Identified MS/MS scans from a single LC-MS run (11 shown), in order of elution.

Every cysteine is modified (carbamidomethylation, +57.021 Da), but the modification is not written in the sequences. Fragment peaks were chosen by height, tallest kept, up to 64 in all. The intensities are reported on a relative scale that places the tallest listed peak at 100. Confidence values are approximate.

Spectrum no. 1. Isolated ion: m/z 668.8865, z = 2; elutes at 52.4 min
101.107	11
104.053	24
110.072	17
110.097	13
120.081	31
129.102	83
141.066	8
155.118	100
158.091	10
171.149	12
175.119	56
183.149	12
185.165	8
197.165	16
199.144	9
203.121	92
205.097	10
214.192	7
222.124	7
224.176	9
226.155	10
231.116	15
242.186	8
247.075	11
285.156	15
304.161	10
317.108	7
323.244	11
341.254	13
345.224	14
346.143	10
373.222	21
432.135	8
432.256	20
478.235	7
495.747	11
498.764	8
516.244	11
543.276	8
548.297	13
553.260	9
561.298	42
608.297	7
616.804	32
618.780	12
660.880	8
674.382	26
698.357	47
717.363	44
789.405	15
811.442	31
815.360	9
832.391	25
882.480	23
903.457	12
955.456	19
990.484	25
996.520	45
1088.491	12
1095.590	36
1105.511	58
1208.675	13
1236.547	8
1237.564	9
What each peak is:
- 175.12: y1
- 698.36: y6
- 996.52: y9
- 561.30: y5
- 1095.59: y10
- 811.44: y7
- 882.48: y8
- 432.26: b8²⁺
- 110.07: H immonium
- 285.16: VNA internal
- 345.22: y3
- 548.30: y10²⁺
- 341.25: b3
- 1208.68: y11
- 323.24: b3-H2O
- 101.11: a1
- 158.09: y1-NH3
- 224.18: b2-H2O
- 242.19: b2
- 498.76: y9²⁺
- 214.19: a2
Possible sequences: {"KLVNALHSEAVR": "very high, 99%"}
PTMs: none
Monoisotopic mass: 1335.7623 Da
Order taken from the database: A10-V11
Probably co-isolated: VMDSNDIEKER, 2+, precursor 668.31. Ions: b2 231.12, y2 304.16, b3 346.14, y5 674.38, y6 789.41, y7 903.46, y8 990.48, y9 1105.51, y10 1236.55

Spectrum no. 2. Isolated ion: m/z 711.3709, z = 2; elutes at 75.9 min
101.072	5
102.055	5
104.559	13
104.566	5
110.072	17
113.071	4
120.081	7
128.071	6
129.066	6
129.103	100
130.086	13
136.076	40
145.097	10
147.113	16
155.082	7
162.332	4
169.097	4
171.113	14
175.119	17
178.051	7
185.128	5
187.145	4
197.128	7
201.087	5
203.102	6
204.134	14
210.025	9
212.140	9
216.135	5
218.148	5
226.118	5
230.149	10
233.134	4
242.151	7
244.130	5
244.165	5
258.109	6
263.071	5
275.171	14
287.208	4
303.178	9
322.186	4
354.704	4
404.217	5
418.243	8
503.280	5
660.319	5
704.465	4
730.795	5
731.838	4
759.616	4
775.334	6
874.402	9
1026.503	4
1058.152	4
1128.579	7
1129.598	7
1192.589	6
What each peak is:
- 129.10: y1-H2O
- 147.11: y1
- 204.13: y2
- 275.17: y3
- 130.09: y1-NH3
- 230.15: b2
- 212.14: b2-H2O
- 1192.59: y12
- 503.28: y5
- 404.22: y4
- 102.06: E immonium
Possible sequences: {"TKGSVM(ox)DALVEAGK": "high, 90%"}
PTMs: oxidation on M6
Monoisotopic mass: 1420.7232 Da
Order taken from the database: T1-K2, G3-L9

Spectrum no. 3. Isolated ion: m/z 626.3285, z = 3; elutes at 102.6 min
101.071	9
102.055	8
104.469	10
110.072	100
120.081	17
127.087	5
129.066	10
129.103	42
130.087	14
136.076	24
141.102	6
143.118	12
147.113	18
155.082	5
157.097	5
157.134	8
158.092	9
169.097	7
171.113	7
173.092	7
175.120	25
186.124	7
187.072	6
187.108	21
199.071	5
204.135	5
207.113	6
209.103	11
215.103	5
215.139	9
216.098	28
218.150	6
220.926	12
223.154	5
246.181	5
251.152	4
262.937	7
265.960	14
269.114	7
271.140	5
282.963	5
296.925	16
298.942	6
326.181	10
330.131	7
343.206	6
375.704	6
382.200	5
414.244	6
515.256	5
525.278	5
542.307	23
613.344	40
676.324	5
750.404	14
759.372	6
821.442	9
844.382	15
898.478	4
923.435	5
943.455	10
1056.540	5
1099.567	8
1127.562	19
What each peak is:
- 110.07: H immonium
- 613.34: y6
- 175.12: y1
- 542.31: y5
- 187.11: a2
- 1127.56: b11
- 844.38: b8
- 750.40: y7
- 209.10: AH internal
- 943.46: b9
- 326.18: y3-NH3
- 101.07: Q immonium
- 158.09: y1-NH3
- 821.44: y8
- 169.10: AP internal
- 330.13: b3
- 759.37: b15-NH3²⁺
- 375.70: y7²⁺
- 343.21: y3
- 414.24: y4
- 141.10: AP-CO internal
- 215.10: b2
- 271.14: AQA internal
- 525.28: y5-NH3
- 1056.54: b10
Possible sequences: {"DVDVSRGDVLAHAQAPAR": "very high, 99%"}
PTMs: none
Monoisotopic mass: 1875.9551 Da
Order taken from the database: D1-V2, V4-D8, P16-A17

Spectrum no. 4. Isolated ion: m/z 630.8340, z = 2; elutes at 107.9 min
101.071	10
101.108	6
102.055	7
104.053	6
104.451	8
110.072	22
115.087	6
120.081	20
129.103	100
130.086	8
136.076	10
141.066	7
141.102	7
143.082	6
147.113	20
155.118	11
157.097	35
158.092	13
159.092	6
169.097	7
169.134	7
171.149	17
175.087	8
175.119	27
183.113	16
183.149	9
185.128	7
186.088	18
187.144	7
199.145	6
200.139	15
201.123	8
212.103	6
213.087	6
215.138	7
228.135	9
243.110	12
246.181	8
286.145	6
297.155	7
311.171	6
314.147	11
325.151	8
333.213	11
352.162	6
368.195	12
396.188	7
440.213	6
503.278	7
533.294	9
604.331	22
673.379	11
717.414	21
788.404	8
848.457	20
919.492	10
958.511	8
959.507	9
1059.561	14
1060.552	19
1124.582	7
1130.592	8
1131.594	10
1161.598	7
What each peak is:
- 129.10: a2
- 157.10: b2
- 604.33: y6
- 717.41: y7
- 147.11: y1
- 848.46: y8
- 186.09: AN internal
- 200.14: a3
- 158.09: AN-CO internal
- 243.11: GAN internal
- 333.21: y3
- 314.15: GANA internal
- 919.49: y9
- 228.14: b3
- 533.29: y5
- 130.09: y1-NH3
- 325.15: b4-NH3
- 246.18: y2
- 396.19: b5-NH3
- 1161.60: y12
- 185.13: IA internal
- 102.06: E immonium
- 143.08: AA internal
- 104.05: M immonium
- 101.11: K immonium
- 115.09: AA-CO internal
Possible sequences: {"VGANAMIAAESVK": "very high, 99%"}
PTMs: none
Monoisotopic mass: 1259.6544 Da
Order taken from the database: A9-E10

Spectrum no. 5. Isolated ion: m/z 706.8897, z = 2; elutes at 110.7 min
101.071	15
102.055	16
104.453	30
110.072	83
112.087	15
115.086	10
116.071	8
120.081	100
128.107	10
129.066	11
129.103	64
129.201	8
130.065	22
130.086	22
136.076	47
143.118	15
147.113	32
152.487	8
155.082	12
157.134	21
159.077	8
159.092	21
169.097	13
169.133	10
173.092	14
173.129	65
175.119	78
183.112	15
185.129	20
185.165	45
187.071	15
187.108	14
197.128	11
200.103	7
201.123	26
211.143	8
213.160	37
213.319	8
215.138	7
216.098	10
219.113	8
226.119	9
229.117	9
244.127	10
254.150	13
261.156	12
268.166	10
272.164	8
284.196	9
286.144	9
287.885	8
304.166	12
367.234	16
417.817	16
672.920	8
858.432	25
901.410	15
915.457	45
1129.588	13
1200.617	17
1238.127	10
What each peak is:
- 175.12: y1
- 915.46: y9
- 185.17: a2
- 213.16: b2
- 858.43: y8
- 1200.62: y12
- 102.06: E immonium
- 367.23: b4-H2O
- 112.09: R-NH3 immonium
- 1129.59: y11
- 254.15: VAT-H2O internal
- 304.17: y2
- 268.17: LGP internal
- 226.12: GPA internal
- 284.20: b3
- 272.16: VAT internal
Possible sequences: {"IVATLGPATSTPER": "high, 90%"}
PTMs: none
Monoisotopic mass: 1411.7671 Da
Order taken from the database: I1-V2, T4-L5, P7-P12

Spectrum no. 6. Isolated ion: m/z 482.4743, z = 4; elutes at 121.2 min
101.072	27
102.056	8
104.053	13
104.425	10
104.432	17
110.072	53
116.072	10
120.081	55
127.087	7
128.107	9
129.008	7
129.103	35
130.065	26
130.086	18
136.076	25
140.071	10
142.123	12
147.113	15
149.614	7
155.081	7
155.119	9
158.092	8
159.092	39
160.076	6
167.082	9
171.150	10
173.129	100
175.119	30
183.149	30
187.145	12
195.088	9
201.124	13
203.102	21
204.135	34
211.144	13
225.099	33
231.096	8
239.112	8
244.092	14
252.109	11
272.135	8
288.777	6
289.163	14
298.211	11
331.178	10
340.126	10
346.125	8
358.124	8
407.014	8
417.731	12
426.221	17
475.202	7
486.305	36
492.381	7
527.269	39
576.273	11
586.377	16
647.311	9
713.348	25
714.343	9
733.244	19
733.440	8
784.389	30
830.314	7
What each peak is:
- 173.13: a2
- 110.07: H immonium
- 159.09: W immonium
- 527.27: y4
- 175.12: y1
- 784.39: y6
- 136.08: Y immonium
- 713.35: y5
- 426.22: y3
- 289.16: y2
- 201.12: b2
- 340.13: SHD internal
- 272.14: y2-NH3
- 158.09: y1-NH3
Possible sequences: {"TVSHDYDDPLAWTHNR": "high, 90%"}
PTMs: none
Monoisotopic mass: 1925.8656 Da
Order taken from the database: T1-V2, S3-L10

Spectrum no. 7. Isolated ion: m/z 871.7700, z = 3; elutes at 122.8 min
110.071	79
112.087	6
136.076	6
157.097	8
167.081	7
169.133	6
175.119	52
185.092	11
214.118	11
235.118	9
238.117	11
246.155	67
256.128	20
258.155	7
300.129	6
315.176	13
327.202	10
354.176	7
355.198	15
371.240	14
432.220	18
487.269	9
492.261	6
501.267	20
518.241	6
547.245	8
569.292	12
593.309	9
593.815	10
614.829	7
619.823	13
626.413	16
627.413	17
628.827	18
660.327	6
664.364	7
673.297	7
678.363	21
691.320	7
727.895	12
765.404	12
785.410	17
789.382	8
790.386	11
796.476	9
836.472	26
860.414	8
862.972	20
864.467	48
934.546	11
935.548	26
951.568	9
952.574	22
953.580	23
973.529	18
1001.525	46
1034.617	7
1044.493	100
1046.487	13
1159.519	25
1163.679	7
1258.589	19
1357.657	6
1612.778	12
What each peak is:
- 1044.49: y10
- 110.07: H immonium
- 246.16: y2
- 175.12: y1
- 864.47: b10
- 1001.53: b11
- 836.47: a10
- 1159.52: y11
- 678.36: b15²⁺
- 256.13: PSA internal
- 501.27: b11²⁺
- 1258.59: y12
- 432.22: y4
- 628.83: b14²⁺
- 973.53: a11
- 785.41: b17²⁺
- 355.20: PSAV internal
- 315.18: b3
- 619.82: b14-H2O²⁺
- 765.40: b9
- 727.90: b16²⁺
- 1612.78: y16
- 569.29: PSAVVD internal
- 238.12: PSA-H2O internal
- 185.09: PS internal
- 593.82: b13²⁺ isotope
- 593.31: b13²⁺
- 235.12: HP internal
- 547.25: y5
- 860.41: y8
- 167.08: PS-H2O internal
- 112.09: R-NH3 immonium
- 660.33: y6
- 1357.66: y13
- 492.26: b11-H2O²⁺
Possible sequences: {"ASRPAGPAGVHPSAVVDPSAEIDADAR": "very high, 99%"}
PTMs: none
Monoisotopic mass: 2612.2943 Da
Order taken from the database: A1-R3, P4-G9, P12-S13, P18-S19, A20-E21, A24-D25
Probably co-isolated: VGGANYQVPVEVRPVR, 2+, precursor 870.48. Ions: b2 157.10, b3 214.12, y3 371.24, y5 626.41, b8 789.38, y8 951.57

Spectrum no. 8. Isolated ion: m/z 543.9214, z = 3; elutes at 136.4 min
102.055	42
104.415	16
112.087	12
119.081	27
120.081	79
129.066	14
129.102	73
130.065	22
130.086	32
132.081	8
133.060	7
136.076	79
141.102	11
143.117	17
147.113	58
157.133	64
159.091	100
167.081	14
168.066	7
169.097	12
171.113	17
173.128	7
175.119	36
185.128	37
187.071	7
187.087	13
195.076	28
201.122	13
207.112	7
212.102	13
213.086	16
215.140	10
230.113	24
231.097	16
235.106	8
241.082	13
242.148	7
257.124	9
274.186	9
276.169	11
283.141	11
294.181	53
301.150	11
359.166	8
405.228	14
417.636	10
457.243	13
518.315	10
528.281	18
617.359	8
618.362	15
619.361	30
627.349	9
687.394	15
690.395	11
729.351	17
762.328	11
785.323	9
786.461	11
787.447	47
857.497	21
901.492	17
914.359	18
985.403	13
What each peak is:
- 159.09: W immonium
- 120.08: F immonium
- 136.08: Y immonium
- 129.10: y1-H2O
- 147.11: y1
- 294.18: y2
- 102.06: a1
- 130.09: y1-NH3
- 914.36: b7-H2O
- 528.28: y4
- 231.10: a2
- 457.24: y3
- 241.08: b2-H2O
- 985.40: b8-H2O
- 112.09: R-NH3 immonium
- 276.17: y2-H2O
- 627.35: y5
- 785.32: b6-H2O
- 359.17: SRD internal
- 242.15: AVA internal
Possible sequences: {"EEWSRDEAVAYFK": "high, 90%"}
PTMs: none
Monoisotopic mass: 1628.7471 Da
Order taken from the database: E1-A8

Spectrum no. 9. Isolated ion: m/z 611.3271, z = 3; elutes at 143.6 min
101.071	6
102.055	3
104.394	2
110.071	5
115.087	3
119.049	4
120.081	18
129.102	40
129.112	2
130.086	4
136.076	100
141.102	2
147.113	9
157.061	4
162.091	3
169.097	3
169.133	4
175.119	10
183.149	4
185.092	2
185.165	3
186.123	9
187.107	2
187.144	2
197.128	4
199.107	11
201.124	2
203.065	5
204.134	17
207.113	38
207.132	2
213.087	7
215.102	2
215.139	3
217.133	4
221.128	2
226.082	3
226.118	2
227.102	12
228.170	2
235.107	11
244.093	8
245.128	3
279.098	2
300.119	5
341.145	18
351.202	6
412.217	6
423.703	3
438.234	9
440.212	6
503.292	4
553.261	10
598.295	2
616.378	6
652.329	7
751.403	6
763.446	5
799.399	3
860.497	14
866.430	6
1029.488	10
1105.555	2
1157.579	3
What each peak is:
- 120.08: F immonium
- 860.50: y7
- 175.12: y1
- 186.12: y3-H2O²⁺
- 101.07: Q immonium
- 616.38: y5
- 763.45: y6
- 503.29: y4
- 129.11: R immonium
- 598.30: b6-H2O
Possible sequences: {"SNKGQTLQDPFLNTLR": "high, 90%"}
PTMs: none
Monoisotopic mass: 1830.9588 Da
Order taken from the database: S1-D9, N13-L15

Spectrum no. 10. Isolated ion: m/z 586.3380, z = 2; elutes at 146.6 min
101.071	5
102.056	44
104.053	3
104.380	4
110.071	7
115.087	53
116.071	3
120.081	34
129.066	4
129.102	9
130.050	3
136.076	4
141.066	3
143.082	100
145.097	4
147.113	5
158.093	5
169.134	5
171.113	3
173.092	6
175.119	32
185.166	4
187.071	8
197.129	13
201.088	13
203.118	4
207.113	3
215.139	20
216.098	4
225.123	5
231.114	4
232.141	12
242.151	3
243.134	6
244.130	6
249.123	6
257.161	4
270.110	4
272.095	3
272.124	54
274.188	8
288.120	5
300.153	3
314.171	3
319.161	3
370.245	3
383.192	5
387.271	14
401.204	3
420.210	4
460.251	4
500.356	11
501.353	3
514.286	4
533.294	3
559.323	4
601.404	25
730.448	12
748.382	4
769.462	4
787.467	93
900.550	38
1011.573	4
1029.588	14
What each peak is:
- 143.08: b2
- 787.47: y7
- 272.12: b3
- 115.09: a2
- 102.06: E immonium
- 900.55: y8
- 175.12: y1
- 601.40: y5
- 215.14: TL internal
- 1029.59: y9
- 387.27: y3
- 201.09: AE internal
- 197.13: TL-H2O internal
- 730.45: y6
- 500.36: y4
- 274.19: y2
- 187.07: GE internal
- 244.13: a3
- 243.13: EL internal
- 173.09: AE-CO internal
- 288.12: GET internal
- 225.12: EL-H2O internal
- 158.09: y1-NH3
- 257.16: y2-NH3
- 270.11: GET-H2O internal
- 769.46: y7-H2O
- 370.25: y3-NH3
- 314.17: AEL internal
- 401.20: LGET internal
- 171.11: LG internal
Possible sequences: {"AAELGETLLVR": "very high, 99%"}
PTMs: none
Monoisotopic mass: 1170.6608 Da
Order taken from the database: none

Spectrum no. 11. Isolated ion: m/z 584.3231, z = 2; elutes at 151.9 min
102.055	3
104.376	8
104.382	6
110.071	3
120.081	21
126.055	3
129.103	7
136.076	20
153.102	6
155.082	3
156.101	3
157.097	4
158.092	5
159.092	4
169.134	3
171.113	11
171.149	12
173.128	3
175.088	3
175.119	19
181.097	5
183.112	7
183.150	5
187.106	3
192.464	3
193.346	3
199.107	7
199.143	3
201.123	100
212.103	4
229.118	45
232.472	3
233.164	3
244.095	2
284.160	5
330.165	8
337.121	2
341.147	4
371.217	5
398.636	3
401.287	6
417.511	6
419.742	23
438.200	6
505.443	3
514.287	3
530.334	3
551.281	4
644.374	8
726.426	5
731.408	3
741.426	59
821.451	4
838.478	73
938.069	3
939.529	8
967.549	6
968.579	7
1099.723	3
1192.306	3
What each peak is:
- 201.12: a2
- 838.48: y7
- 741.43: y6
- 229.12: b2
- 419.74: y7²⁺
- 175.12: y1
- 171.11: TP-CO internal
- 644.37: y5
- 330.17: b3
- 939.53: y8
- 199.11: TP internal
- 401.29: y3
- 438.20: PPNE internal
- 181.10: TP-H2O internal
- 158.09: y1-NH3
- 371.22: y6²⁺
- 341.15: PNE internal
- 212.10: PN internal
- 551.28: PPNEI internal
- 821.45: y7-NH3
- 102.06: E immonium
- 530.33: y4
- 244.10: NE internal
Possible sequences: {"DLTPPNEILR": "very high, 99%"}
PTMs: none
Monoisotopic mass: 1166.6295 Da
Order taken from the database: D1-L2

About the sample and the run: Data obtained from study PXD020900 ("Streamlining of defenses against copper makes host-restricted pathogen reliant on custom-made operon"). Taxon: Bordetella bronchiseptica. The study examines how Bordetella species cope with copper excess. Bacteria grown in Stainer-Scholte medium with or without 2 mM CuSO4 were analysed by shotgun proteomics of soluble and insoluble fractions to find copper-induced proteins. Experimental condition: material: cells; medium: Stainer-Scholte medium. The peptides come from proteins digested with trypsin. The instrument in this experiment was Q Exactive.